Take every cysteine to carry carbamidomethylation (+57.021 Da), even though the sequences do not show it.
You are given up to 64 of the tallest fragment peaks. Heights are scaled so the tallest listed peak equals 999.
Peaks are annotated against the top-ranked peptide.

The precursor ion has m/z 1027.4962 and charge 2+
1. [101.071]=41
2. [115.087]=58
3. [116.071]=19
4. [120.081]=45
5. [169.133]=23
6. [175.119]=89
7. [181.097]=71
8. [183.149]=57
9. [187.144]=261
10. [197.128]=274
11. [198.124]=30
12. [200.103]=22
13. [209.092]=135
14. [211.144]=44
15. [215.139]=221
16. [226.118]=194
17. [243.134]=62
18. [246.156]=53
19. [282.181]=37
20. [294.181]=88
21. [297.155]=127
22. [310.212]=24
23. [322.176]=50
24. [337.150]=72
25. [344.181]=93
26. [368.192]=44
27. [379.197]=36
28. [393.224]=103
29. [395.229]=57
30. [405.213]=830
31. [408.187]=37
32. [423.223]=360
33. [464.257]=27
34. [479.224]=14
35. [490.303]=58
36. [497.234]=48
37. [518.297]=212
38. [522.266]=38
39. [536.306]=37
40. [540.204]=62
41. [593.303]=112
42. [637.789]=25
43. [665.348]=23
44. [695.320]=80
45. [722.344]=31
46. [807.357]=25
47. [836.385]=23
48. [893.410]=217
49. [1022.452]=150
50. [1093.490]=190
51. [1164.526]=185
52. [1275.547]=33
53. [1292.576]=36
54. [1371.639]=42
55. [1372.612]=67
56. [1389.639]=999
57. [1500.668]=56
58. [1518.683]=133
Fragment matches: 175.119 (y1), 246.156 (y2), 393.224 (y3), 522.266 (y4), 593.303 (y5), 722.344 (y6), 836.385 (y7), 893.410 (y8), 1022.452 (y9), 1093.490 (y10), 1164.526 (y11), 1292.576 (y12), 1389.639 (y13), 695.320 (y13++), 1518.683 (y14), 209.092 (b2), 322.176 (b3), 423.223 (b4), 536.306 (b5), 665.348 (b6), 1275.547 (y12-NH3), 637.789 (y12-H2O++), 1372.612 (y13-NH3), 1500.668 (y14-H2O), 405.213 (b4-H2O), 518.297 (b5-H2O), 181.097 (a2), 294.181 (a3), 395.229 (a4), 183.149 (int. PI-CO), 187.144 (int. IT-CO), 197.128 (int. IT-H2O), 198.124 (int. PQ-CO), 200.103 (int. QA), 211.144 (int. PI), 215.139 (int. IT), 226.118 (int. PQ), 243.134 (int. LE), 297.155 (int. PQA), 344.181 (int. TLE), 368.192 (int. PQAA), 497.234 (int. PQAAE), 101.071 (immonium Q), 120.081 (immonium F)
ID: [Gln->pyro-Glu]-QPITLEPQAAEGNEAEFAR [very strong, 99%]
PTMs: cyclisation to pyroglutamate on the N-terminus; Formula: C89H136N24O32; Theoretical neutral mass: 2052.9752 Da; Mass error: +1.3 ppm; Bond coverage: 17 of 18; Neutral mass: 2052.978 Da; Order not shown by the fragments: Q1-P2

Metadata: The sample was prepared from Synechococcus elongatus PCC 7942 = FACHB-805. Sample details: strain: PCC 7942; material: isolated thylakoid membranes; genotype: wild type; medium: BG11; treatment: growth light (40 µmol photons m-2 s-1); time: 14 days. Proteolytic enzyme: trypsin. Source instrument: Q Exactive.